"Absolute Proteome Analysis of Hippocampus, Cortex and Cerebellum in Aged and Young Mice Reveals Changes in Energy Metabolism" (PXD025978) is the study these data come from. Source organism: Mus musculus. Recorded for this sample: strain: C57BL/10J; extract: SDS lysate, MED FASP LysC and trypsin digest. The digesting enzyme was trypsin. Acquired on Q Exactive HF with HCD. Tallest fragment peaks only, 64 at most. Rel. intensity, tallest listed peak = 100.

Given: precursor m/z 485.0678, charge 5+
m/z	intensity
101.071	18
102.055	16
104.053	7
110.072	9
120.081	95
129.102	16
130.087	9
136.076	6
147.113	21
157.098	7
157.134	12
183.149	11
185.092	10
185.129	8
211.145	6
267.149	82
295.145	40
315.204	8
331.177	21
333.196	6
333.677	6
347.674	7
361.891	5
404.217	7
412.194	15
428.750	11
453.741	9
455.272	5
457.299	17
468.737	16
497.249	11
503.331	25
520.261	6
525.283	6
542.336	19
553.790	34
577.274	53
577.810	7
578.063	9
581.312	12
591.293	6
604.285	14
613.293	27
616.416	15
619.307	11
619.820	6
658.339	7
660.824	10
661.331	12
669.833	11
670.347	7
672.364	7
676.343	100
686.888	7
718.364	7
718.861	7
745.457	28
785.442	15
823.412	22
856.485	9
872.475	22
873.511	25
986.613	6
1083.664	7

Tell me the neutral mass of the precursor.
A neutral mass of 2420.303 Da follows from (m/z − 1.00728) × 5.

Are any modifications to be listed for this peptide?
No, there is none to report.

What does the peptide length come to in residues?
22 amino acid residues.

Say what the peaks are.
101.07  imm Q
102.06  imm E
104.05  imm M
110.07  imm H
129.10  y(1)-H2O
130.09  y(1)-NH3
147.11  y(1)
157.13  a(2)
185.13  b(2)
361.89  y(9)+++
404.22  b(8)++
428.75  y(7)-NH3++
468.74  b(9)++
503.33  y(4)
525.28  b(10)++
542.34  y(9)++
553.79  b(11)++
616.42  y(5)
619.31  b(12)++
660.82  b(13)-H2O++
661.33  b(13)-NH3++
669.83  b(13)++
686.89  y(12)++
718.36  b(14)++
718.86  b(14)++ isotope
745.46  y(6)
856.49  y(7)-NH3
873.51  y(7)
986.61  y(8)
1083.66  y(9)

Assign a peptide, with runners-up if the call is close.
IAQGRSGHELGMTPLQELSLRK
Estimated confidence: confident

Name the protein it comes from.
Brefeldin A-inhibited guanine nucleotide-exchange protein 2 (Arfgef2, A2A5R2), residues 547 to 568.

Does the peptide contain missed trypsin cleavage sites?
2, located after R5 and R21.